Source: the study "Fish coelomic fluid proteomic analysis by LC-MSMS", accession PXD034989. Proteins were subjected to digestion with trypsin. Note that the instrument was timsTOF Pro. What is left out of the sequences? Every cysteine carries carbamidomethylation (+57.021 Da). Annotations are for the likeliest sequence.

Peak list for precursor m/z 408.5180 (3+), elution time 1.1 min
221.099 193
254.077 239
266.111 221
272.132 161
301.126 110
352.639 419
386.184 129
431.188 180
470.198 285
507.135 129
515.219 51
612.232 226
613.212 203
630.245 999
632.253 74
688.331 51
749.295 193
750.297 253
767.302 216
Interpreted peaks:
  630.245 b5
  612.232 b5-18
  767.302 b6
  613.212 b5-17
  749.295 b6-18
  272.132 b2
  301.126 HY internal
  515.219 b4
Putative peptide: RDNEDHYFK
P(correct): 0.98
Other candidates: none
Molecular formula: C53H74N16O18
Error: -3.7 ppm
Explained intensity: 50%
Bond coverage: 4 of 8
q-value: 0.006
Stretches of unproven order: R1-D2, N3-E4, Y7-K9